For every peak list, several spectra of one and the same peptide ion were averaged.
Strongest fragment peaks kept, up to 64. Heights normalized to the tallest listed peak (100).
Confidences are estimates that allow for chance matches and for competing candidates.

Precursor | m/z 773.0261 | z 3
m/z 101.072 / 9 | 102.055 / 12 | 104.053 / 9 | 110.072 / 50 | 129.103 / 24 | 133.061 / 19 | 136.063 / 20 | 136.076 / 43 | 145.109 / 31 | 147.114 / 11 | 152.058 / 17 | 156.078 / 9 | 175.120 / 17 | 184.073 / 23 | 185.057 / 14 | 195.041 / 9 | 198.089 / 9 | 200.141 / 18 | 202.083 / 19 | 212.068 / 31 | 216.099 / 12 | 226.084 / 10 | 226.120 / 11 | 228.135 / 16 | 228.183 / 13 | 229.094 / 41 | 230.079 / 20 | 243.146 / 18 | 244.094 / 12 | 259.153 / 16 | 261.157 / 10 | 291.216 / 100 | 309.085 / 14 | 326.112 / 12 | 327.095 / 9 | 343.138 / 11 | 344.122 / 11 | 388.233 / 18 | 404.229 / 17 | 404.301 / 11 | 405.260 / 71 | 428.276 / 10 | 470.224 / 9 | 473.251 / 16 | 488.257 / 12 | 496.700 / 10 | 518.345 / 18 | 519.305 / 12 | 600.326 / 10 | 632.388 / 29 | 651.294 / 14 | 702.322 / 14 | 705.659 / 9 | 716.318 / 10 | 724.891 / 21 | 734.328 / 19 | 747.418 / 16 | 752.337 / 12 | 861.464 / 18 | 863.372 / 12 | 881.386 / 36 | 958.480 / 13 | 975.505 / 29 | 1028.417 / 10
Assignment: (itraq4)-STAC(cam)STEM(ox)SNINNDNINK(itraq4)
Estimated confidence: almost certain, 99%
Modifications: an iTRAQ 4-plex tag on the N-terminus, carbamidomethylation on C4, oxidation on M8 and an iTRAQ 4-plex tag on K18; Chemical formula: C85[13C]6H153N27[15N]2O37S2; Monoisotopic mass: 2316.0566 Da; Explained intensity: 42%; Cleavages seen: 12 of 17; Order taken from the database: S1-A3, C4-S5, S9-I11
Peaks accounted for:
102.06,Imm-E
104.05,Imm-M
145.11,cleaved tag
291.22,y1
344.12,NND internal
388.23,y2-NH3
404.23,b3
405.26,y2
488.26,y7++
518.35,y3
632.39,y4
651.29,b5
734.33,b6-H2O
747.42,y5
752.34,b6
861.46,y6
863.37,b7-H2O
881.39,b7
958.48,y7-NH3
975.51,y7
1028.42,b8

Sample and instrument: Organism of origin: Plasmodium falciparum. Tandem mass spectra were obtained by HCD.